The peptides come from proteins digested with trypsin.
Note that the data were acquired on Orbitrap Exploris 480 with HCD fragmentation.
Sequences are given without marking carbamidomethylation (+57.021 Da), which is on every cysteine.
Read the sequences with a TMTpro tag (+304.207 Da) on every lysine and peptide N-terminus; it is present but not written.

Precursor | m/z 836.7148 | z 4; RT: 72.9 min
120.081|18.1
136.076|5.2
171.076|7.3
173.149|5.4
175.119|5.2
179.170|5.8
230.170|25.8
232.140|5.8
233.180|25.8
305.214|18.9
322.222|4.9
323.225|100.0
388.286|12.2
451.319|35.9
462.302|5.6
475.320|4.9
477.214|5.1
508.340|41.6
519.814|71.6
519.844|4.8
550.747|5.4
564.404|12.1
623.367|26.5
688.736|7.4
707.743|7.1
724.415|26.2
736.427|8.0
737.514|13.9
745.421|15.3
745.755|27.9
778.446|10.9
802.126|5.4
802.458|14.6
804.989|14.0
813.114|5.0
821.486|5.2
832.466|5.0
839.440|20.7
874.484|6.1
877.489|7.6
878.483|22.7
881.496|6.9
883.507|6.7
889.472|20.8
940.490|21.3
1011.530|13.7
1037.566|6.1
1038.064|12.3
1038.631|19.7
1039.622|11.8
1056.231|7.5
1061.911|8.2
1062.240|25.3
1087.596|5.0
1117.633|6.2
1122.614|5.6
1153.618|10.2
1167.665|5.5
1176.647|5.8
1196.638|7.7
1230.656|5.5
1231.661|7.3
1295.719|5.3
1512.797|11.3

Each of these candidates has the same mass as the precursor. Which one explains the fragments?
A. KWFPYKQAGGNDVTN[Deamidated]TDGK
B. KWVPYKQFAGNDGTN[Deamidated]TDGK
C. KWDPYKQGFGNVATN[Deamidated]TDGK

Candidate C, KWDPYKQGFGNVATN[Deamidated]TDGK. A count of matched b and y ions gives 10 for A, 9 for B and 16 for C.

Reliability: 0.99
Labelled peaks: y1 451.319, y2 508.340, y3 623.367, y4 724.415, y5 839.440, y6 940.490, y7 1011.530, y16++ 1153.618, b1 737.514, b2++ 462.302, b3 1038.631, b3++ 519.814, b11++ 1117.633, b11+++ 745.421, b12+++ 778.446, b13+++ 802.126, parent-NH3++++ 832.466, int. PYKQ 821.486, immonium F 120.081, immonium Y 136.076, cleaved tag 305.214, b11+++ isotope 745.755, b13+++ isotope 802.458